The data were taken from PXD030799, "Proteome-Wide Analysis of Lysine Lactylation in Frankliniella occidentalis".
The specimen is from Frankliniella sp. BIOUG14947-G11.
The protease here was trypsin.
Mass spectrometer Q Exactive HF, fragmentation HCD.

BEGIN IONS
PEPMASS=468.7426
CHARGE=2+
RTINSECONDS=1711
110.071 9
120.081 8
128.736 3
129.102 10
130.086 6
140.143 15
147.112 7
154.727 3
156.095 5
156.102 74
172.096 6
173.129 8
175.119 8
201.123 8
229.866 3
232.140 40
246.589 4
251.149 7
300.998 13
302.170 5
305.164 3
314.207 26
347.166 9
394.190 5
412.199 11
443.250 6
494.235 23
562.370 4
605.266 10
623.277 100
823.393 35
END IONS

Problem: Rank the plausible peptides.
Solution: LK(lac)EFDGR (highly likely, 90%)

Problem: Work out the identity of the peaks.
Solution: immonium F = 120.081; y1 = 175.119; y2 = 232.140; b2 = 314.207; y3 = 347.166; y6++ = 412.199; b3 = 443.250; y4 = 494.235; y5-H2O = 605.266; y5 = 623.277; y6 = 823.393

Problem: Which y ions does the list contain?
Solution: y1, y2, y3, y4, y5 and y6.

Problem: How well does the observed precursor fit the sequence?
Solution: Since the calculated m/z is 468.7429, the error works out to -0.6 ppm.